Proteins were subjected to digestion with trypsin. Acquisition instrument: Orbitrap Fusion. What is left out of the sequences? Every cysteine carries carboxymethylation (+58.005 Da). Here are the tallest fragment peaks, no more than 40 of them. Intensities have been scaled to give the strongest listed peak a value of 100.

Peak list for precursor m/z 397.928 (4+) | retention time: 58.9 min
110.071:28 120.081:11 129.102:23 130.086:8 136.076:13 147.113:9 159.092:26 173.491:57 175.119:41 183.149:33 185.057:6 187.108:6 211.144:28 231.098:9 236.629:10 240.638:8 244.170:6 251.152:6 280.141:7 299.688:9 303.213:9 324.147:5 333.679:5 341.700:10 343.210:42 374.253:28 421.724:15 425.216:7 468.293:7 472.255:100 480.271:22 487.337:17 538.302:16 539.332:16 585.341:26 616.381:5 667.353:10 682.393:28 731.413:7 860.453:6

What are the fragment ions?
{"y(1) +R": 175.119, "y(2) +K": 303.213, "y(3) +A": 374.253, "y(4) +L": 487.337, "y(4)^2+": 244.170, "y(5) +E": 616.381, "y(6) +D": 731.413, "y(7) +E": 860.453, "y(8)^2+ +V": 480.271, "y(5)-H2O^2+": 299.688, "y(7)-H2O^2+": 421.724, "immonium H": 110.071}

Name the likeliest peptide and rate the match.
DDM[Oxidation]HDVEDELAKR
Match probability: 0.99

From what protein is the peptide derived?
Gamma-adducin (ADD3, Q9UEY8), residues 633 to 645.

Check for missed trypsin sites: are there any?
Yes; the enzyme missed 1, after K12.

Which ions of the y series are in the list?
y1, y2, y3, y4, y5, y6, y7 and y8.